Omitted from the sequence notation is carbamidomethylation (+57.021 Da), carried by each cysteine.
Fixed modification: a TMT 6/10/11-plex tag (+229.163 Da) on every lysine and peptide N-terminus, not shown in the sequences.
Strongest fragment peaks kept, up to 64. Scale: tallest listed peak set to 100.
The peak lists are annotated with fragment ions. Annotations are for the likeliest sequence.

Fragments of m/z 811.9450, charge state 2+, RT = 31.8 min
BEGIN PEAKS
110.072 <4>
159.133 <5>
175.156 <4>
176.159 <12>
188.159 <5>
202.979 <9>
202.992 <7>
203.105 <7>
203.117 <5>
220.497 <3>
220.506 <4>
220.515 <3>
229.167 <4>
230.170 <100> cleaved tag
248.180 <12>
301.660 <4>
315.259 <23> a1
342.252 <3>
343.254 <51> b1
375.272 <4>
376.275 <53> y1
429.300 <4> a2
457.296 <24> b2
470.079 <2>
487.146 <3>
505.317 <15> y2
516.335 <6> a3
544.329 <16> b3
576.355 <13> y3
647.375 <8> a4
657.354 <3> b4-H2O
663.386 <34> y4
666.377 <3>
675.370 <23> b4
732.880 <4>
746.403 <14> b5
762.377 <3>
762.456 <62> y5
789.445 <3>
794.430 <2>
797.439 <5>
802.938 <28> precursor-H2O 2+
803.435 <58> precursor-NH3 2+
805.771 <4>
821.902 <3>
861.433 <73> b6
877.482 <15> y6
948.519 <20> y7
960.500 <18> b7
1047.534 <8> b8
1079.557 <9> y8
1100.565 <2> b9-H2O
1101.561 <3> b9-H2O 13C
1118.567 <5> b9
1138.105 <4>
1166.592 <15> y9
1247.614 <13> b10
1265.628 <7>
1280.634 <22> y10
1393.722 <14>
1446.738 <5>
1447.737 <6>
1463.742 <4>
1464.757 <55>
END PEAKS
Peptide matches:
#1 LNSMADVSAEK (confidence 0.99)
Modifications: only the fixed ones; Calculated mass: 1621.8751 Da; Error: +0.2 ppm; Share of listed intensity explained: 77%; Neutral mass: 1621.875 Da; Stretches of unproven order: none

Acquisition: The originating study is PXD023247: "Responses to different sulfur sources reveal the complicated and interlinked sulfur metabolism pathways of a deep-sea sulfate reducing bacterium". The sample was taken from Oceanidesulfovibrio marinus. Conditions of this sample: run type: fraction series; strain: CS1; material: cells. Enzyme: trypsin. The spectra come from Q Exactive Plus, and fragmentation was by HCD.